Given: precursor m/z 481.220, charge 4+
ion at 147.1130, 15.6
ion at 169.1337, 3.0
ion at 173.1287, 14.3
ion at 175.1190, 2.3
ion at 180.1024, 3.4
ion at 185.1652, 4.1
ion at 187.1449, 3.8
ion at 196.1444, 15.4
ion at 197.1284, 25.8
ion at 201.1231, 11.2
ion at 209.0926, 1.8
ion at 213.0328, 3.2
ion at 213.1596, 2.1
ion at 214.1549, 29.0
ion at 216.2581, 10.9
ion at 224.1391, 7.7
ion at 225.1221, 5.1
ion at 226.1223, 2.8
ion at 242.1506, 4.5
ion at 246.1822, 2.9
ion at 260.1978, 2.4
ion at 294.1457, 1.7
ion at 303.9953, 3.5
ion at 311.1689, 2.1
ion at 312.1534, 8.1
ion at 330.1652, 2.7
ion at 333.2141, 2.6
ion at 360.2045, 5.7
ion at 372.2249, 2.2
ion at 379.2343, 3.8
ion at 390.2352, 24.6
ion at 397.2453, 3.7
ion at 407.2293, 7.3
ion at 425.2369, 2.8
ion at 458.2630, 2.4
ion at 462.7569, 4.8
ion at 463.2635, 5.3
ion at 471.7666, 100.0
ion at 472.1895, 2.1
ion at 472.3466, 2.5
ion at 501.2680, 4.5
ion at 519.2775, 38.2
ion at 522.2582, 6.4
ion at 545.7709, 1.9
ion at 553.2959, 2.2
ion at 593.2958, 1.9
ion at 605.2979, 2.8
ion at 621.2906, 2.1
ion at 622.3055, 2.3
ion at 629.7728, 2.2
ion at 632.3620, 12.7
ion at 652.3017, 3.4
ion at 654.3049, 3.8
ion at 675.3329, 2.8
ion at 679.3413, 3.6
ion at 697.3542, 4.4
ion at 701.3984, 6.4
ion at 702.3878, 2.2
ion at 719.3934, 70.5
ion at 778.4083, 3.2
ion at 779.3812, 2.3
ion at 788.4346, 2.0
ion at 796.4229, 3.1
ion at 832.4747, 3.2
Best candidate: NKEDQYDHLDAADM(+15.99)LK (confidence 0.90)
Calculated mass: 1920.8524 Da | Source protein: Heat shock 70 kDa protein 4 (HSPA4, E1BBY7) | Protein positions: 718-733 | Residues the ladder does not order: N1-Q5, Y6-D10
Identified fragments: [(147.1130, "y1"), (226.1223, "b2-NH3"), (260.1978, "y2"), (407.2293, "y3"), (458.2630, "y4-CH4SO"), (522.2582, "y4"), (593.2958, "y5"), (622.3055, "y11-CH4SO++"), (629.7728, "b10++"), (654.3049, "y11++")]
Likely interfering peptide: QISLEGSVK (2+, m/z 480.77): b2 242.1506, y2 246.1822, y3 333.2141, y4 390.2352, y5 519.2775, y6 632.3620, y7 719.3934, y8 832.4747

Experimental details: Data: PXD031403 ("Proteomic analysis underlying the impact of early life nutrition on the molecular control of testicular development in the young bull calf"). Taxonomy: Bos taurus. The sample: material: testes parenchyma. enzyme=trypsin. MS instrument: Q Exactive | fragmentation: HCD.